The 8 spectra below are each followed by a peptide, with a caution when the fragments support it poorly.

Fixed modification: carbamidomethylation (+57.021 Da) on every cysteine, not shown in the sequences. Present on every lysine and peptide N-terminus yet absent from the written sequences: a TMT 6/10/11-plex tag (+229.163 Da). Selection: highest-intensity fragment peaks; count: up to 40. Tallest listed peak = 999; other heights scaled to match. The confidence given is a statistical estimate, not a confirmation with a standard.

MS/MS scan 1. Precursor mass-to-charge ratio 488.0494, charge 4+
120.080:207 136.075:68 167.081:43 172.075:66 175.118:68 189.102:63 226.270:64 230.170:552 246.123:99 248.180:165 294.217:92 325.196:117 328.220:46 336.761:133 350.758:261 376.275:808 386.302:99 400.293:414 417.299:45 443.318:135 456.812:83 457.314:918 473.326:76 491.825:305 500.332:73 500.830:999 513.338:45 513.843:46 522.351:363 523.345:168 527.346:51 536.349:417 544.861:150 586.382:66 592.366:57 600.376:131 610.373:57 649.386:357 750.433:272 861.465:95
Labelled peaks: 376.275: y1; 523.345: y2; 592.366: y3; 649.386: y4; 325.196: y4^2; 750.433: y5; 294.217: b1^2; 350.758: b2^2; 400.293: b3^2; 457.314: b4^2; 500.830: b5^2; 536.349: b6^2; 600.376: b7^2; 861.465: y6-NH3; 491.825: b5-H2O^2; 527.346: b6-H2O^2; 120.080: Imm-F; 230.170: intact tag
Suggested sequence: KIVNSAQTGS(-h2o)FK 85%; alternatively something else 15%
PTMs: dehydration on S10 | Calculated mass: 1948.1714 Da | Bonds covered: 11 of 11 | Order not shown by the fragments: none

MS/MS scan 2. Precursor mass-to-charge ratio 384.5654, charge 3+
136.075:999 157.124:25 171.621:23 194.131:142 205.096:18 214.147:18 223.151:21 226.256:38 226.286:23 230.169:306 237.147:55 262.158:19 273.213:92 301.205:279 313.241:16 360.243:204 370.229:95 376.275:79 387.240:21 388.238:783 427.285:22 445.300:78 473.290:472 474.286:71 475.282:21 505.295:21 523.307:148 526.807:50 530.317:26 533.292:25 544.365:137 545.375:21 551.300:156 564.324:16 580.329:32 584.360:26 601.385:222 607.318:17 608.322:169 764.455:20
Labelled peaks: 376.275: y1; 445.300: y2; 223.151: y2^2; 544.365: y3; 601.385: y4; 764.455: y5; 301.205: b1; 388.238: b2; 551.300: b3; 608.322: b4; 427.285: y2-H2O; 214.147: y2-H2O^2; 584.360: y4-NH3; 370.229: b2-H2O; 533.292: b3-H2O; 273.213: a1; 360.243: a2; 523.307: a3; 580.329: a4; 136.075: Imm-Y; 230.169: intact tag
Suggested sequence: ASYGVS(-h2o)K 90%
PTMs: dehydration on S6 | Calculated mass: 1150.6752 Da | Bonds covered: 6 of 6 | Order not shown by the fragments: none

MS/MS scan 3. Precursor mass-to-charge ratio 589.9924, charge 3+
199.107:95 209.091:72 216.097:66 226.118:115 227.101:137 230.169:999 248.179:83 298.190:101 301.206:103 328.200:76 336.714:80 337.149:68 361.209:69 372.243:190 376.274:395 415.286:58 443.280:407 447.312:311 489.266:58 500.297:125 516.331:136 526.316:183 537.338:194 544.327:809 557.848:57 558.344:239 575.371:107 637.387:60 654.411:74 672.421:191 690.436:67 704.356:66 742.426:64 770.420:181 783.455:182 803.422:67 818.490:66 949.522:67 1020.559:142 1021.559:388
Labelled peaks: no assignments
Suggested sequence: not identified

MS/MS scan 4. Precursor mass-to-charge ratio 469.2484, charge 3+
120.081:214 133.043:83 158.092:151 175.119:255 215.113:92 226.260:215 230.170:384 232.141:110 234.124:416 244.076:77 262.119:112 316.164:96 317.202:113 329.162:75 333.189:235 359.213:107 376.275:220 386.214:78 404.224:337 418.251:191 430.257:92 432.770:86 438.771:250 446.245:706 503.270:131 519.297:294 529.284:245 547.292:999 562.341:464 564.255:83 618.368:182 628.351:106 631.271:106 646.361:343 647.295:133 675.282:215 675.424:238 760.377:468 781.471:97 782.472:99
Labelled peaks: 175.119: y1; 232.141: y2; 333.189: y3; 404.224: y4; 564.255: y5; 647.295: y6; 760.377: y7; 317.202: b1; 446.245: b2; 547.292: b3; 646.361: b4; 158.092: y1-NH3; 215.113: y2-NH3; 316.164: y3-NH3; 386.214: y4-H2O; 529.284: b3-H2O; 628.351: b4-H2O; 418.251: a2; 519.297: a3; 618.368: a4; 244.076: int T(-h2o)C; 133.043: Imm-C(cam); 230.170: intact tag
Suggested sequence: SETVLT(-h2o)CATGR 90%
PTMs: dehydration on T6 | Calculated mass: 1404.7234 Da | Bonds covered: 10 of 10 | Order not shown by the fragments: none

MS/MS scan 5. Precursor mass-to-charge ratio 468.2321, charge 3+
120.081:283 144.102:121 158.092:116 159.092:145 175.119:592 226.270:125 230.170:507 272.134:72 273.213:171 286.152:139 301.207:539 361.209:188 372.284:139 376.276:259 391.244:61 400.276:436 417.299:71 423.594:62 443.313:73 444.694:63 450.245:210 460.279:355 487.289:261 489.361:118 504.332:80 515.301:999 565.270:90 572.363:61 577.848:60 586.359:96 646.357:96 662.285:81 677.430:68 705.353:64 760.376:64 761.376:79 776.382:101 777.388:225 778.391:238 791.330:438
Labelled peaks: 175.119: y1; 450.245: y3; 565.270: y4; 662.285: y5; 791.330: y6; 444.694: y7^2; 301.207: b1; 400.276: b2; 515.301: b3; 158.092: y1-NH3; 286.152: y2-NH3; 273.213: a1; 372.284: a2; 120.081: Imm-F; 230.170: intact tag
Suggested sequence: AVDPED(-h2o)DFQR 70%; alternatively AVDPE(-h2o)DDFQR 15%; alternatively something else 15%

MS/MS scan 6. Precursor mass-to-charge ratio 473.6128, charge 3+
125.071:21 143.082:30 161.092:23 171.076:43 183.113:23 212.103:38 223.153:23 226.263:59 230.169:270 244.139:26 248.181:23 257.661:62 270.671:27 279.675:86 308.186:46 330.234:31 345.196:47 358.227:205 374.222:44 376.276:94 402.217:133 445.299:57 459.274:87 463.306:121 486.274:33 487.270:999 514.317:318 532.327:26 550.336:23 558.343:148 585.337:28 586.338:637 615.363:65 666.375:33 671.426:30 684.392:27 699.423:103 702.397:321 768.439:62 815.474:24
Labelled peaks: no assignments
Suggested sequence: no confident match

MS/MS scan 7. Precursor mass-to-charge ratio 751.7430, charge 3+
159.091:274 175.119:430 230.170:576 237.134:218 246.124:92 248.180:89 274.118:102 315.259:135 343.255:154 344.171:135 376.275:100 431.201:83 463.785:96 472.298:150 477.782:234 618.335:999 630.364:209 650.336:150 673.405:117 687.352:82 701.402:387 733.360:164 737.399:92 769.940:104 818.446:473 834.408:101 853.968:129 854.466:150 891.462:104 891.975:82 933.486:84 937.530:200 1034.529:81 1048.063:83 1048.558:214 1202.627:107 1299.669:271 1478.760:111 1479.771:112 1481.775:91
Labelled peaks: 175.119: y1; 618.335: y5; 733.360: y6; 834.408: y7; 933.486: y8; 1034.529: y9; 1202.627: y11; 1299.669: y12; 650.336: y12^2; 891.462: y17^2; 343.255: b1; 472.298: b2; 630.364: b4; 701.402: b5; 477.782: b7^2; 818.446: b14^2; 853.968: b15^2; 344.171: y2-NH3; 431.201: y3-NH3; 937.530: b7-NH3; 315.259: a1; 673.405: a5; 246.124: int SW-CO; 274.118: int SW; 159.091: Imm-W; 230.170: intact tag; 854.466: b15^2 isotope
Suggested sequence: LETGAPRPPATVTN(deam)AVSWR 99%
PTMs: deamidation on N14 | Calculated mass: 2252.2116 Da | Bonds covered: 13 of 18 | Order not shown by the fragments: T3-G4, P6-R7, P9-A10, V16-W18

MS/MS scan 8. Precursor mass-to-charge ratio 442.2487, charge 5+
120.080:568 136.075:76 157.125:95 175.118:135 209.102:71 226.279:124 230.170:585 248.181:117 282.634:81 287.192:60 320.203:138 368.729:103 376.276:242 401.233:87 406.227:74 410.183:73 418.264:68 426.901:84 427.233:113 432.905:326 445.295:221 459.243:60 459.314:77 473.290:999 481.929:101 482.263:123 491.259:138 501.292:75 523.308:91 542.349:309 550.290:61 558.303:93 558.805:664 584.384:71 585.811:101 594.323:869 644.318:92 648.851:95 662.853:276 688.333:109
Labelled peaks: 376.276: y1; 445.295: y2; 542.349: y3; 320.203: y4^2; 368.729: y5^2; 287.192: b1; 401.233: b2; 644.318: b4; 501.292: b5^2; 558.805: b6^2; 594.323: b7^2; 662.853: b8^2; 491.259: b9^3; 550.290: b6-NH3^2; 585.811: b7-NH3^2; 209.102: int AH; 473.290: int DK; 120.080: Imm-F; 230.170: intact tag
Suggested sequence: GNQDKDAHFPPPS(-h2o)K 90%
PTMs: dehydration on S13 | Calculated mass: 2206.2103 Da | Bonds covered: 12 of 13 | Order not shown by the fragments: Q3-D4

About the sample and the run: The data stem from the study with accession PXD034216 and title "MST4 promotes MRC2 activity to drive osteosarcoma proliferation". In terms of species, the sample is from Homo sapiens. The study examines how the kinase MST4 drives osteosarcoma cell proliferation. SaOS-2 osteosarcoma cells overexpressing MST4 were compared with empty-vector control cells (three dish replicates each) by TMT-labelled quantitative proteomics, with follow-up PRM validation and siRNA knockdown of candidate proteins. Cell pellets lysed in SDT buffer, FASP trypsin digestion, TMT 6-plex labelling, high-pH reverse-phase fractionation, nanoLC C18 separation, Orbitrap data-dependent top10 HCD acquisition in positive mode. Proteolytic enzyme: trypsin. Acquisition details: instrument Orbitrap Fusion, fragmentation HCD.